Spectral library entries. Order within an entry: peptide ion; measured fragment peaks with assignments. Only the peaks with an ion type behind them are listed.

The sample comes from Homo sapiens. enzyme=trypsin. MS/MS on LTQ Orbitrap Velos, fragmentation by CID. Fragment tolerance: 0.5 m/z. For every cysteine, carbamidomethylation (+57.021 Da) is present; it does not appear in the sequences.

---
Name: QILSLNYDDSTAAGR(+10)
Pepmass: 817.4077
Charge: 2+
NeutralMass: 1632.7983
mass_to_charge: [313.29, 355.25, 384.32, 424.23, 485.29, 537.20, 572.26, 573.22, 651.42, 687.36, 688.48, 696.98, 744.53, 784.44, 929.54, 930.56, 947.51, 965.34, 966.41, 1044.49, 1062.53, 1063.41, 1079.41, 1080.39, 1192.55, 1193.59, 1262.56, 1279.57, 1280.54, 1392.67, 1393.67]
abundance: [87, 66, 83, 132, 80, 67, 535, 95, 77, 417, 178, 167, 67, 171, 86, 100, 90, 741, 213, 206, 186, 76, 999, 435, 247, 102, 67, 527, 279, 494, 301]
ion: ["y3", "b3", "y4", "b4-H2O", "y5", "b5-H2O", "y6", "y6 isotope", "b6-H2O", "y7", "y7 isotope", "y13++", "y14-H2O++", "y8-H2O", "b8-H2O", "b8-NH3", "b8", "y9", "y9 isotope", "b9-H2O", "b9", "b9 isotope", "y10", "y10 isotope", "y11", "y11 isotope", "y12-NH3", "y12", "y12 isotope", "y13", "y13 isotope"]
Conf.: 0.99